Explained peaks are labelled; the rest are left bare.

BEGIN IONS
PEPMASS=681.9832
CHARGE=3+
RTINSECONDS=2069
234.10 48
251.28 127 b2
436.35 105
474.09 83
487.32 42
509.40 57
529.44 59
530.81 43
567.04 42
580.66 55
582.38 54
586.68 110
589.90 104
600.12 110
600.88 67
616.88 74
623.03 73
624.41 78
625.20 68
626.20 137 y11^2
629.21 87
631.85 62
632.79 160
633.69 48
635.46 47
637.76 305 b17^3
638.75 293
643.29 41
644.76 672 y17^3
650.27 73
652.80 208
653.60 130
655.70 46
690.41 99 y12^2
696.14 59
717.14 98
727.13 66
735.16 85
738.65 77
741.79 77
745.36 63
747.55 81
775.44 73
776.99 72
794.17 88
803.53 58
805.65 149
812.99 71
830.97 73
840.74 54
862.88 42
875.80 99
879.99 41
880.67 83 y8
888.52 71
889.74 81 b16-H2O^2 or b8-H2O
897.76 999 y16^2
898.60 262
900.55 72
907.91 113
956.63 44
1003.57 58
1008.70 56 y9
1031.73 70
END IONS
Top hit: IHDGEIEIEKTKTEDGDD [secure]
Modified residues: none; Precursor mass error: -0.1 ppm; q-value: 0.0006; From protein: SUF system NifU family Fe-S cluster assembly protein (FQA18_07670, A0A558GBS9); Position in protein: 125-142; Precursor neutral mass: 2042.928 Da; Order not fixed by the main ion series: D3-I6, I8-E9, T11-D17

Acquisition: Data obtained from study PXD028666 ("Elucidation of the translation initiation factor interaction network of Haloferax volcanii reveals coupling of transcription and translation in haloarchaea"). The sample under study is from Haloferax volcanii. Sample conditions: material: cytoplasmic extract, nickel affinity eluate; extract: His6-tag co-affinity isolation, tryptic digest. Protein digestion was performed with trypsin. Acquisition: CID on LTQ Orbitrap Velos. Fragments were measured at unit resolution, so match them within 0.5 m/z.